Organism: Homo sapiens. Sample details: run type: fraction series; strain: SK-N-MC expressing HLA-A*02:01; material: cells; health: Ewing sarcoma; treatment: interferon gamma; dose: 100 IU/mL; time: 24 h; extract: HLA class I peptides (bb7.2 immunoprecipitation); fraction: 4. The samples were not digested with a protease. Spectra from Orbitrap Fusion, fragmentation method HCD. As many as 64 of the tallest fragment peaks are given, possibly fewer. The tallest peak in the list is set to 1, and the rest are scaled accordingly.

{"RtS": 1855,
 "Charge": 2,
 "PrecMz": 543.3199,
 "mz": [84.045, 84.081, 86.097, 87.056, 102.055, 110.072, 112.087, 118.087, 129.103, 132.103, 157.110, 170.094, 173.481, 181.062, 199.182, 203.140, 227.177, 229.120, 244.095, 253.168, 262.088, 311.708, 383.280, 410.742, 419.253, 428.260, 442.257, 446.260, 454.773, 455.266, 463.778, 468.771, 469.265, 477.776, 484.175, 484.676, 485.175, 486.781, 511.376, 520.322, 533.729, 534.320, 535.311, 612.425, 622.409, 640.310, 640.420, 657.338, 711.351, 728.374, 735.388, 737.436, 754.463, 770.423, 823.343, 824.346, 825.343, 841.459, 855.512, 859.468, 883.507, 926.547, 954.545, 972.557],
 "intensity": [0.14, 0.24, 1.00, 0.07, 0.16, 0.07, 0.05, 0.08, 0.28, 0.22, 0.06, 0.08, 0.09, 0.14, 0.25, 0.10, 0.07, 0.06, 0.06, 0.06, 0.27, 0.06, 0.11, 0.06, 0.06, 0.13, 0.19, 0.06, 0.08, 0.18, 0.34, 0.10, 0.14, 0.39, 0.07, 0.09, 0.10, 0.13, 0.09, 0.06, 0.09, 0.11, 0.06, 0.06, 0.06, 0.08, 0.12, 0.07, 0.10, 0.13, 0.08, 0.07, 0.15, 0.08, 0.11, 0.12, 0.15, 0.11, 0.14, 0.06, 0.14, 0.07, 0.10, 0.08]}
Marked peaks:
E-H2O immonium 84.045
K-NH3 immonium 84.081
L/I immonium 86.097
N immonium 87.056
E immonium 102.055
R-NH3 immonium 112.087
y1+ 132.103
a2+ 199.182
y2+ 203.140
b2+ 227.177
int(EN) 244.095
b5-H2O++ 311.708
b3+ 383.280
b7++ 442.257
b8-H2O++ 468.771
b8-NH3++ 469.265
b8++ 477.776
y8++ 486.781
b4+ 511.376
prec-H2O++ 534.320
a5+ 612.425
b5-H2O+ 622.409
b5+ 640.420
b6-NH3+ 737.436
b6+ 754.463
y7-H2O+ 841.459
a7+ 855.512
y7+ 859.468
b7+ 883.507
a8+ 926.547
b8+ 954.545
y8+ 972.557
Proposed peptide: LLRKENEAL
Chance of being right: 99%
Other contenders: nothing close
Mods: none
Elemental formula: C47H84N14O15
Monoisotopic mass: 1084.6241 Da
Precursor mass error: +1.1 ppm
Protein match: Golgi-associated PDZ and coiled-coil motif-containing protein (GOPC, Q9HD26)
Taxon: Homo sapiens
Residues the ladder does not order: none